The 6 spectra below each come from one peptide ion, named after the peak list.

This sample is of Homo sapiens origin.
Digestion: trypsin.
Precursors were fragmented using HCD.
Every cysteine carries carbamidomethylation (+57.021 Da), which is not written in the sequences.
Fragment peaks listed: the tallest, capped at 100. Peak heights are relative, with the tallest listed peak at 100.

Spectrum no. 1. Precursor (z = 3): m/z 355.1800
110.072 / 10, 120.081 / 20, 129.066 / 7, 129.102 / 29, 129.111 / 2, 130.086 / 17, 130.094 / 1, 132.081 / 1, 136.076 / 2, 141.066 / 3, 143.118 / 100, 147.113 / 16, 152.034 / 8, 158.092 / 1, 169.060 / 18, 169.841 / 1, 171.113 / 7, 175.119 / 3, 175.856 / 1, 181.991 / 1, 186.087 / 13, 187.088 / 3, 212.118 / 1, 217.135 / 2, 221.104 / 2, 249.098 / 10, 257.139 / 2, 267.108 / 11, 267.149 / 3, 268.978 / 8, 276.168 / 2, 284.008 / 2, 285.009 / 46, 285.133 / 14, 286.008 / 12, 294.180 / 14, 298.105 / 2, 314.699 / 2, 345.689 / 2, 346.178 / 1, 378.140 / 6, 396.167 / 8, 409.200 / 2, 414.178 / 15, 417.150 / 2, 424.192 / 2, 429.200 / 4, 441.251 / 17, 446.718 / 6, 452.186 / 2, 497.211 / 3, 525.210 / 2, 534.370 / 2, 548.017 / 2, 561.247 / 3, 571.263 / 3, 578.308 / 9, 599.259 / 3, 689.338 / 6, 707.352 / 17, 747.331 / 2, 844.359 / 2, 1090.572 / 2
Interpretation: GIGQEHFFK via the M+1 peak (strong, 85%) or GIGQ[Deamidated]EHFFK (very weak, 5%)
Either deamidation, or the instrument picked a heavier isotope.
Explained peaks, assuming the first: y1 at 147.113; y2 at 294.180; y3 at 441.251; y4 at 578.308; y5 at 707.352; y7++ at 446.718; b2 at 171.113; y1-H2O at 129.102; y1-NH3 at 130.086; y2-H2O at 276.168; y5-H2O at 689.338; y6-H2O++ at 409.200; a2 at 143.118; internal GQ-CO at 158.092; internal GQ at 186.087; internal EH-H2O at 249.098; internal HF-CO at 257.139; internal EH at 267.108; internal HF at 285.133; internal EHF-H2O at 396.167; internal EHF at 414.178; internal GQEH at 452.186; internal EHFF at 561.247; H immonium at 110.072; F immonium at 120.081; internal GQ iso1 at 187.088

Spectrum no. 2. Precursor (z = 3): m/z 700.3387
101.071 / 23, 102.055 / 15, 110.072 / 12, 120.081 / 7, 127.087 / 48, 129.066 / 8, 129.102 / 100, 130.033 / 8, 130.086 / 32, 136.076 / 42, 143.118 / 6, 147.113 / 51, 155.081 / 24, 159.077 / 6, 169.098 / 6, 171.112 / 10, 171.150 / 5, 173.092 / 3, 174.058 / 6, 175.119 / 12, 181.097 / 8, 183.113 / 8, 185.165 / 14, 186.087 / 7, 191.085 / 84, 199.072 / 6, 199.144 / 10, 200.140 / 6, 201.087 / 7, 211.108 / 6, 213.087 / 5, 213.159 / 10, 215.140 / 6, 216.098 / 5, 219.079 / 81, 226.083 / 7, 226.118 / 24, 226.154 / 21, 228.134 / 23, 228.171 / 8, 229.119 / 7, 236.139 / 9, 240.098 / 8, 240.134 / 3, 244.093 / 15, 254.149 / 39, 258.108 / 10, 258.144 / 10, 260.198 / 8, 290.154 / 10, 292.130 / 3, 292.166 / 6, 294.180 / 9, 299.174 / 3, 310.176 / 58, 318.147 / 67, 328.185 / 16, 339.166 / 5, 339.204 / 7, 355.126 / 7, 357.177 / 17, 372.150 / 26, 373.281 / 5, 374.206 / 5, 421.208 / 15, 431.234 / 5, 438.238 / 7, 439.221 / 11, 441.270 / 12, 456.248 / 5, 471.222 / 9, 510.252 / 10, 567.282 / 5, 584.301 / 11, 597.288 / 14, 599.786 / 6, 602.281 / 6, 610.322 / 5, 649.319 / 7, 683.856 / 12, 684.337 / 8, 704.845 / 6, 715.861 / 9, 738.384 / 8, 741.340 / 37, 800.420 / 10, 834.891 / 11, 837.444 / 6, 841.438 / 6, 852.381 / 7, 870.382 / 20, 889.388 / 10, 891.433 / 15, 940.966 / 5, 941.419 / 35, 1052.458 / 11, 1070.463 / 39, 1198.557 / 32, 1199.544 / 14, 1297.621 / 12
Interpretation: M[Oxidation]AVLNEQVKEAEGSSAEYK (very strong, 99%)
Explained peaks: y1 at 147.113; y2 at 310.176; y3 at 439.221; y4 at 510.252; y5 at 597.288; y7 at 741.340; y8 at 870.382; y9 at 941.419; y10 at 1070.463; y11 at 1198.557; y11++ at 599.786; y12 at 1297.621; y12++ at 649.319; y15++ at 834.891; y16++ at 891.433; y17++ at 940.966; b2 at 219.079; b3 at 318.147; b4 at 431.234; y1-H2O at 129.102; y1-NH3 at 130.086; y2-H2O at 292.166; y3-H2O at 421.208; y3-H2O++ at 211.108; y8-H2O at 852.381; y10-H2O at 1052.458; b2-CH4SO at 155.081; b3-CH4SO at 254.149; b6-CH4SO at 610.322; b8-CH4SO at 837.444; a2 at 191.085; a3 at 290.154; internal AV-CO at 143.118; internal SA at 159.077; internal AV at 171.112; internal EA-CO at 173.092; internal VL-CO at 185.165; internal LN-CO at 200.140; internal EA at 201.087; internal VL at 213.159; internal NE-CO at 216.098; internal NE-H2O at 226.083; internal LN at 228.134; internal VK at 228.171; internal EQ-H2O at 240.098; internal KE-H2O at 240.134; internal NE at 244.093; internal EQ at 258.108; internal KE at 258.144; internal LNE-H2O at 339.166; internal LNE at 357.177; internal NEQ at 372.150; internal VLNE at 456.248; internal NEQV at 471.222; Q immonium at 101.071; E immonium at 102.055; Y immonium at 136.076

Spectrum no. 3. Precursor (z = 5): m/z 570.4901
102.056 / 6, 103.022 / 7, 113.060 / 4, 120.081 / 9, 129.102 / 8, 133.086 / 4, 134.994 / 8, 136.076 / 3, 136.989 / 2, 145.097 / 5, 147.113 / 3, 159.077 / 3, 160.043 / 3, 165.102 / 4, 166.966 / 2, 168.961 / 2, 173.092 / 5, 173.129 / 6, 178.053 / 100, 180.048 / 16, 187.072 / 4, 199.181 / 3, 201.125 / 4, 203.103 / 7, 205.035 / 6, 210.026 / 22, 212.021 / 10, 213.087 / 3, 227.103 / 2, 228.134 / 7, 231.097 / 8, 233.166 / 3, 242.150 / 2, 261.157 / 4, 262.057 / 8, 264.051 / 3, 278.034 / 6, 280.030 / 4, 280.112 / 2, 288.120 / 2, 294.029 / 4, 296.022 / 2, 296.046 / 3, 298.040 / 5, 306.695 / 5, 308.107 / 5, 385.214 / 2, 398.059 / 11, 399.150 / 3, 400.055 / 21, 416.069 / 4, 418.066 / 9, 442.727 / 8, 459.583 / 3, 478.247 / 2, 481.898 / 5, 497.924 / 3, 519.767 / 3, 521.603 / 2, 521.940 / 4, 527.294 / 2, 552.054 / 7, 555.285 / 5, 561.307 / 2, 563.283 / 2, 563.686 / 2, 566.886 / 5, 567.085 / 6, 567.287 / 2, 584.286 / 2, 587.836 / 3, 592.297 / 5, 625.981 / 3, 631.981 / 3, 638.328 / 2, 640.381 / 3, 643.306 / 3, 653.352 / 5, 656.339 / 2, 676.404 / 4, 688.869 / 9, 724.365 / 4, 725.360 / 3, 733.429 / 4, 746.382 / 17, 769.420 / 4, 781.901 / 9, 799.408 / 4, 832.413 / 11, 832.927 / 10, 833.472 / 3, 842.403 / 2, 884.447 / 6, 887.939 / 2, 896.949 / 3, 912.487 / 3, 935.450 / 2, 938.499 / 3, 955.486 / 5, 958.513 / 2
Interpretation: LQRELEDATETADAMNREVSSLKNK (very strong, 99%)
Explained peaks: y1 at 147.113; y2 at 261.157; y6 at 676.404; y10++ at 587.836; y11++ at 653.352; y12++ at 688.869; y12+++ at 459.583; y13++ at 746.382; y13+++ at 497.924; y14++ at 781.901; y14+++ at 521.603; y15+++ at 555.285; y16++ at 896.949; y17+++ at 631.981; b2 at 242.150; b4 at 527.294; b5 at 640.381; b6 at 769.420; b6++ at 385.214; b7 at 884.447; b7++ at 442.727; b8 at 955.486; b8++ at 478.247; y1-H2O at 129.102; y16-H2O++ at 887.939; b9-H2O++ at 519.767; b10-H2O++ at 584.286; precursor-H2O^5 at 566.886; precursor-NH3^5 at 567.085; internal DAT at 288.120; E immonium at 102.056; y14+++ iso1 at 521.940; precursor-NH3^5 iso1 at 567.287

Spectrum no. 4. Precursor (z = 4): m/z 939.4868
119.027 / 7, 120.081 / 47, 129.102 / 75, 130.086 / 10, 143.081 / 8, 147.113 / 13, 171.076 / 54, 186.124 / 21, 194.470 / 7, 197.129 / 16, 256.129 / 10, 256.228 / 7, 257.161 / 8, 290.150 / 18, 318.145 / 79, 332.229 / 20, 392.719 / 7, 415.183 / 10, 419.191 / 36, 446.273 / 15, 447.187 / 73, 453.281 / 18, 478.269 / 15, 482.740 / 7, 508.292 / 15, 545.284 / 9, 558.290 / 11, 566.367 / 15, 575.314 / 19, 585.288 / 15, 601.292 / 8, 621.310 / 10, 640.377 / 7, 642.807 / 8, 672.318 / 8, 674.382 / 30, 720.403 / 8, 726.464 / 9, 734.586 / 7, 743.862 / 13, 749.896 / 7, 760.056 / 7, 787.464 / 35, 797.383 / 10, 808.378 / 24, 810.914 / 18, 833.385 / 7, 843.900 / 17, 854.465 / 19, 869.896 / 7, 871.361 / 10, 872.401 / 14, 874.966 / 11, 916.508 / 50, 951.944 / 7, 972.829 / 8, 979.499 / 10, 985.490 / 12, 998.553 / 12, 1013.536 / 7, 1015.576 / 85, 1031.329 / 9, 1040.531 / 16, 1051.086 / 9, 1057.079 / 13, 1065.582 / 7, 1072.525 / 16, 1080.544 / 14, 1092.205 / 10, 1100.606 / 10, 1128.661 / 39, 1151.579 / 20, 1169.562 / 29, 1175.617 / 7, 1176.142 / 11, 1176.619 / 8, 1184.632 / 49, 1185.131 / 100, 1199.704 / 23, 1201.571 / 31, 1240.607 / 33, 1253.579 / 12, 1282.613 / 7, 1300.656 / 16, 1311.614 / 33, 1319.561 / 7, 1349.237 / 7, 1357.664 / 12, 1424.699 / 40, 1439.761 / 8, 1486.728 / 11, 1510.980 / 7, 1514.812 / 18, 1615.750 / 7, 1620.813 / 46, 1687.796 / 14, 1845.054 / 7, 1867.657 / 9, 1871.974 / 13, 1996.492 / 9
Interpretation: [Acetyl]-LVWVPSDKSGFEPASLKEEVGEEAIVELVENGKK (strong, 90%)
Explained peaks: y1 at 147.113; y3 at 332.229; y4 at 446.273; y5 at 575.314; y6 at 674.382; y7 at 787.464; y8 at 916.508; y9 at 1015.576; y9++ at 508.292; y10 at 1128.661; y11 at 1199.704; y14 at 1514.812; y17 at 1871.974; y19++ at 1057.079; y22++ at 1184.632; y1-H2O at 129.102; y1-NH3 at 130.086; y5-NH3 at 558.290; y9-NH3 at 998.553; y13-H2O at 1439.761; y22-H2O++ at 1175.617; b11-NH3++ at 621.310; internal PAS at 256.129; internal EEVG at 415.183; F immonium at 120.081; y22++ iso1 at 1185.131

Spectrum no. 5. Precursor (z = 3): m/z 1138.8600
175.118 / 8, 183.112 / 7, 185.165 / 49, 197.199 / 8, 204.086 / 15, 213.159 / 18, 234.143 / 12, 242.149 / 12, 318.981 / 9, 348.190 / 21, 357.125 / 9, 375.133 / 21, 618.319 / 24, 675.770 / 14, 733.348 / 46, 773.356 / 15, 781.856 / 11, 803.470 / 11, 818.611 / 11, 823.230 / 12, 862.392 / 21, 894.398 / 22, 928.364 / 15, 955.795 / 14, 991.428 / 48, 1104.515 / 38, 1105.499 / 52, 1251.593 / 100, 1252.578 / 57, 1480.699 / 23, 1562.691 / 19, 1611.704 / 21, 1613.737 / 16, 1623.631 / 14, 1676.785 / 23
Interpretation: IVTNYFSAHDNDANLQMDIFLEEDGNVNSK via the M+1 peak (strong, 90%)
Explained peaks: y2 at 234.143; y3 at 348.190; y6 at 618.319; y7 at 733.348; y8 at 862.392; y9 at 991.428; y10 at 1104.515; y11 at 1251.593; b2 at 213.159; b14 at 1562.691; b14++ at 781.856; a2 at 185.165; internal LQ at 242.149; internal QMD at 375.133

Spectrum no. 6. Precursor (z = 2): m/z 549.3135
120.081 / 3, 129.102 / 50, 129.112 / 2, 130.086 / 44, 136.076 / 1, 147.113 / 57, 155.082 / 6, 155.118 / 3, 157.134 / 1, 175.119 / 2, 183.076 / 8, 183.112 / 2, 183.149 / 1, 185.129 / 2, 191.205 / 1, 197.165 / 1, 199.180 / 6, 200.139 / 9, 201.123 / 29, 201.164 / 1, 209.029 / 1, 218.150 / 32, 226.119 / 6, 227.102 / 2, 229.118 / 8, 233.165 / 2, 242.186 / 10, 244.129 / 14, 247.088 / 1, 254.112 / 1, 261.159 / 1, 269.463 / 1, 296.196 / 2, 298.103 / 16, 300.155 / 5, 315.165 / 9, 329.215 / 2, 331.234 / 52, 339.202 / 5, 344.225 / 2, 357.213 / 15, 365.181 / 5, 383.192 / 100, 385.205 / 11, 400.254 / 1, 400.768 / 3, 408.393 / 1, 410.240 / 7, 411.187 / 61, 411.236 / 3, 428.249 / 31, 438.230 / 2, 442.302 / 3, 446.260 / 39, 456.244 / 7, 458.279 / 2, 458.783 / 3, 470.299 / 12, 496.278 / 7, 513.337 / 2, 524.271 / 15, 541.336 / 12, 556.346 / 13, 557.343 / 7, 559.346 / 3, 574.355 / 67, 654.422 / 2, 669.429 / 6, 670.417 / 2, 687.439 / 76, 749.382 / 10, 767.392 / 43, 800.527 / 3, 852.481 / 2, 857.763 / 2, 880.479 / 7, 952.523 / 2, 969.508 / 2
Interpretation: [Gln->pyro-Glu]-QADIIKDLAK (very strong, 99%)
Explained peaks: y1 at 147.113; y2 at 218.150; y3 at 331.234; y4 at 446.260; y5 at 574.355; y6 at 687.439; y6++ at 344.225; y7 at 800.527; y7++ at 400.768; y8++ at 458.279; b2 at 183.076; b3 at 298.103; b4 at 411.187; b5 at 524.271; b7 at 767.392; b8 at 880.479; y1-H2O at 129.102; y1-NH3 at 130.086; y2-H2O at 200.139; y2-NH3 at 201.123; y4-H2O at 428.249; y5-H2O at 556.346; y6-H2O at 669.429; y6-NH3 at 670.417; b7-H2O at 749.382; a2 at 155.082; a4 at 383.192; a5 at 496.278; a8 at 852.481; internal LA-CO at 157.134; internal LA at 185.129; internal DI at 229.118; internal IK at 242.186; internal KD at 244.129; internal ADI at 300.155; internal IKD at 357.213; internal DIIK at 470.299